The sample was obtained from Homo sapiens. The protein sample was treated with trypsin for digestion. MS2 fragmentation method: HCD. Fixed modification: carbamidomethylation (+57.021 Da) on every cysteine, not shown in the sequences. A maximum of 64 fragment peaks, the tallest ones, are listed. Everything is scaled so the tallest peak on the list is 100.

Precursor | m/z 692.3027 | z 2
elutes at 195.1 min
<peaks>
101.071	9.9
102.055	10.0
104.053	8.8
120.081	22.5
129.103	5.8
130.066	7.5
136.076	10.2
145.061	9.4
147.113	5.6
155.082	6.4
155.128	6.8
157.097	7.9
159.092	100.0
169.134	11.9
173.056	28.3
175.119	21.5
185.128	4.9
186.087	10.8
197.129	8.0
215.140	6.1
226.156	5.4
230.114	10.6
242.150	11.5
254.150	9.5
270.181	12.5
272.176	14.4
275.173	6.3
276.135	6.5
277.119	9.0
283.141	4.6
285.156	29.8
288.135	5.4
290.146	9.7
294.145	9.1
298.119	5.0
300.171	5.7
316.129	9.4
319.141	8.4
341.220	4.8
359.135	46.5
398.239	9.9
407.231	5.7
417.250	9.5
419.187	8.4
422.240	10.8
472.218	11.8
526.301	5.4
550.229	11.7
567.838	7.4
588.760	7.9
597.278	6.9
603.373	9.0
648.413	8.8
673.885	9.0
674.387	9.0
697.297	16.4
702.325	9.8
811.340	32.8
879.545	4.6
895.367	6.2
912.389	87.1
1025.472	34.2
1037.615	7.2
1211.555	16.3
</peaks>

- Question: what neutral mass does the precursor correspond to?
  1382.591 Da, obtained as 2 × (m/z − 1.00728).

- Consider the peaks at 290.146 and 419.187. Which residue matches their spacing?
  The observed gap, 129.041, agrees with the residue mass of glutamate (E), 129.043.

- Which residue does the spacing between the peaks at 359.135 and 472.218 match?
  The spacing of 113.083 matches leucine or isoleucine (L/I), whose residue mass is 113.084.

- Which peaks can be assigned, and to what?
  175.119 y1
290.146 y2
419.187 y3
550.229 y4
697.297 y5
811.340 y6
912.389 y7
1025.472 y8
1211.555 y9
173.056 b1
359.135 b2
472.218 b3
895.367 y7-NH3
597.278 y9-H2O++
145.061 a1
197.129 LT-H2O internal
215.140 LT internal
272.176 WL-CO internal
300.171 WL internal
102.055 imm(E)
104.053 imm(M)
120.081 imm(F)
159.092 imm(W)

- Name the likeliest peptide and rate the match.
  * (+43.01)-EWLTNFMEDR [high]